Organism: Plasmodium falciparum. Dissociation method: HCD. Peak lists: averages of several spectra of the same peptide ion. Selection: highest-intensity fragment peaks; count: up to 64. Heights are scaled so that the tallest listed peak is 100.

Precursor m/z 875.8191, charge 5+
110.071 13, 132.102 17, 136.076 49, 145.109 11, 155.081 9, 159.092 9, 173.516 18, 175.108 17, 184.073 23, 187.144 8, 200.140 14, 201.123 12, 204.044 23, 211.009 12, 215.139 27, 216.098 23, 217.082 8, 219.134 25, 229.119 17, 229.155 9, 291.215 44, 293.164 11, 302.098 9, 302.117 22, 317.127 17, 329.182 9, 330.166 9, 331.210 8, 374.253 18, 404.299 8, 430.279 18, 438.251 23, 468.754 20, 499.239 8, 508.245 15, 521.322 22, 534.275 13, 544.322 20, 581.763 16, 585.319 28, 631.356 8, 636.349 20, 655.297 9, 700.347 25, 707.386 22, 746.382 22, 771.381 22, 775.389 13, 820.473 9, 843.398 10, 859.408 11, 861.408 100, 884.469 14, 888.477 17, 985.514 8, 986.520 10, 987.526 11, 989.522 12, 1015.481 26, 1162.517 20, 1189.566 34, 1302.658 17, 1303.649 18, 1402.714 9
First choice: [+144.1021]-VSVNSDDPGM[+15.9949]FLTNITDNYEELYTHLNFTLADFM[+15.9949]K[+144.1021], 90%
Elemental formula: C189[13C]6H292N44[15N]2O64S2
Matched intensity: 60%
Protein's organism: Plasmodium falciparum
Residues the ladder does not order: V1-S2, P8-G9, F11-F28
Ions assigned:
mz,ion
861.408,b7
136.076,imm. Y
291.215,y1
585.319,y3
215.139,LT internal
1015.481,b9
700.347,y4
438.251,y2
216.098,TN internal
771.381,y5
707.386,y5-CH4SO
521.322,y3-CH4SO
302.117,PGM[+15.9949] internal
746.382,b6
1162.517,b10
636.349,y4-CH4SO
544.322,b4
430.279,b3
374.253,y2-CH4SO
884.469,y6
110.071,imm. H
145.109,intact tag
293.164,y3^2
843.398,b7-H2O
329.182,LTN internal
820.473,y6-CH4SO
155.081,PG internal
330.166,ITD internal
631.356,b5
331.210,b2
217.082,TD internal
187.144,LT-CO internal
985.514,y7